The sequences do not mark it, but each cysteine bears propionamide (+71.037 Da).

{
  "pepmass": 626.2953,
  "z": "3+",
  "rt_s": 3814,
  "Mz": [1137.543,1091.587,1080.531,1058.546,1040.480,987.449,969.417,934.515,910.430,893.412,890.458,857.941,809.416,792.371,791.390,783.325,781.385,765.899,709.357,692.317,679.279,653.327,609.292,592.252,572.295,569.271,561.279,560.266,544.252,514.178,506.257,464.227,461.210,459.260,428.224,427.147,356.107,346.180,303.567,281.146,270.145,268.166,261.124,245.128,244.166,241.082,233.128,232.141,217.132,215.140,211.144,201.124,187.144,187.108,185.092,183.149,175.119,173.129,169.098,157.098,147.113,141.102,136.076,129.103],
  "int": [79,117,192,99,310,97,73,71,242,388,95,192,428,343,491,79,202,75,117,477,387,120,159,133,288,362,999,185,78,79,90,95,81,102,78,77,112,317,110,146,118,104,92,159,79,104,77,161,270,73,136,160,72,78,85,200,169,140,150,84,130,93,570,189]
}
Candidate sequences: {"EEDASLSSPAVVMPTMGR": "fairly confident"}
Chemical formula: C77H129N21O29S2; Mass error: -3.5 ppm; Share of listed intensity explained: 29%; Bonds covered: 8 of 17; From protein: Methylmalonate-semialdehyde/malonate-semialdehyde dehydrogenase [acylating], mitochondrial (ALDH6A1, Q07536); Protein positions: 520-537; Species: Bos taurus; Measured neutral mass: 1875.864 Da; Stretches of unproven order: E1-S8, P9-A10, T15-M16
Explained peaks: 175.12: y1, 232.14: y2, 464.23: y4, 561.28: y5, 281.15: y5^2, 692.32: y6, 791.39: y7, 890.46: y8, 1058.55: y10, 544.25: y5-17, 241.08: b2-18, 356.11: b3-18, 427.15: b4-18, 514.18: b5-18, 969.42: b10-18, 268.17: PAV internal
Another precursor seems to contribute: YPSLSLHGIEGAFSGSGAK [z=3] - 147.11: y1, 261.12: b2, 506.26: y6, 653.33: y7, 781.39: y9, 910.43: y10, 1080.53: y12

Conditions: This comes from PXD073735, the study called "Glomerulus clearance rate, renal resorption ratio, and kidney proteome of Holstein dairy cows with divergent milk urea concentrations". Sample species: Bos taurus. Sample conditions: strain: German Holstein; material: kidney cortex and medulla; medium: total mixed ration, 15% crude protein. Proteins were proteolysed with trypsin. What were the spectra measured on? Q Exactive HF.